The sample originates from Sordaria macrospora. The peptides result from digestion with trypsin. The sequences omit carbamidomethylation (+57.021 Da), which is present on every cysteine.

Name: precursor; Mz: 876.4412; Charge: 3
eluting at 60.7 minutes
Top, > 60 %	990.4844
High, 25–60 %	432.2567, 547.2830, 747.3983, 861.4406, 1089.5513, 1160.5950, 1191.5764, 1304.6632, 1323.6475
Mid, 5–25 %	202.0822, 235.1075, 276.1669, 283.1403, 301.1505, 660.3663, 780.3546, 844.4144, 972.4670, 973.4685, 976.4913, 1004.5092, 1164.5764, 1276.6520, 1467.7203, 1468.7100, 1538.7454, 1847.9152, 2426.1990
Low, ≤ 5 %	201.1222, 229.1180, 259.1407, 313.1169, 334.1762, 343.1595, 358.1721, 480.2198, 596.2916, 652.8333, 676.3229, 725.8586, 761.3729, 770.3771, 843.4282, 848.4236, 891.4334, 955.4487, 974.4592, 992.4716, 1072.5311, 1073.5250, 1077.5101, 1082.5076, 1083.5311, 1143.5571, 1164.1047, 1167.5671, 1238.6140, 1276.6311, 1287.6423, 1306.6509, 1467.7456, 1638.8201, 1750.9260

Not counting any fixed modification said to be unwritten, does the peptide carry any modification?
No reportable modification.

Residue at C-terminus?
Arginine, i.e. R.

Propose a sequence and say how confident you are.
NSVGVGEHPVTGGIYAVENSIDGVTR
Estimated confidence: 99%

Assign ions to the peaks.
276.1669 y2+
432.2567 y4+
547.2830 y5+
660.3663 y6+
747.3983 y7+
861.4406 y8+
990.4844 y9+
1089.5513 y10+
1160.5950 y11+
1323.6475 y12+
202.0822 b2+
301.1505 b3+
358.1721 b4+
976.4913 b10+
1191.5764 b13+
596.2916 b13++
1304.6632 b14+
652.8333 b14++
1467.7203 b15+
1538.7454 b16+
259.1407 y2-NH3+
843.4282 y8-H2O+
844.4144 y8-NH3+
972.4670 y9-H2O+
1072.5311 y10-NH3+
1143.5571 y11-NH3+
283.1403 b3-H2O+
1287.6423 b14-NH3+
725.8586 b15-NH3++
761.3729 b16-NH3++
1167.5671 b24-H2O++
201.1222 internal VT
229.1180 internal VE
235.1075 internal YA
334.1762 internal GIY
343.1595 internal VEN
1073.5250 y10-NH3+ 13C

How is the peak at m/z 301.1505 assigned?
Identity of m/z 301.1505: b3+ - the first 3 residues (NSV), charge 1+.